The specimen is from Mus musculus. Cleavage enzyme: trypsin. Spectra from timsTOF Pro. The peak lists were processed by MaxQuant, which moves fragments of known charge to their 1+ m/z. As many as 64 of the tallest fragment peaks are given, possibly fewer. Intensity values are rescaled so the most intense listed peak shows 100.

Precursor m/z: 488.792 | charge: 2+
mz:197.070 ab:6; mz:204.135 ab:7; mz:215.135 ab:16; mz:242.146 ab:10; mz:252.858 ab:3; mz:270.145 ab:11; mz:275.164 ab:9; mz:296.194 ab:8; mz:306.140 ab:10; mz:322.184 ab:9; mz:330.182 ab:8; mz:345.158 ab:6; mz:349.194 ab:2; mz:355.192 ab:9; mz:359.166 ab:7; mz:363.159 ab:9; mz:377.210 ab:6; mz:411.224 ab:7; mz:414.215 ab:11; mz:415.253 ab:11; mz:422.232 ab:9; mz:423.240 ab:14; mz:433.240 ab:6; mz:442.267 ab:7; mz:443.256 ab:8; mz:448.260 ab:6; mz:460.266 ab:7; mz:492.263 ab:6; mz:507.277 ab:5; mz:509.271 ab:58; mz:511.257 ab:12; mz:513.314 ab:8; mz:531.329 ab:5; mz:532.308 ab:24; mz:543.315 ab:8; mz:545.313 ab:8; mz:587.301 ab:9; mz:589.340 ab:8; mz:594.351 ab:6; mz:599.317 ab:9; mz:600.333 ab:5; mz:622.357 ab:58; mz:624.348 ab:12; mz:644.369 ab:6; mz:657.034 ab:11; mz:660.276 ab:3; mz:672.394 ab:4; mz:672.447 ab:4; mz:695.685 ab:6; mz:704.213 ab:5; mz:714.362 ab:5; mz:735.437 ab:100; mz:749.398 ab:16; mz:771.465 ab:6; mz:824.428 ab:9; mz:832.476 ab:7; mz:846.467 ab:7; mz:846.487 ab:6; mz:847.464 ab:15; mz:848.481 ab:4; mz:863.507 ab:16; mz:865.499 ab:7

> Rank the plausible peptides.
IQILSFAGK (confidence 0.99)

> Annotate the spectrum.
y2 204.135; y4 422.232; y5 509.271; y6 622.357; y7 735.437; y8 863.507; b2 242.146; y8-17 846.467; y8-18^2 423.240; int. QILS 442.267

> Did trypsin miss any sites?
There are none.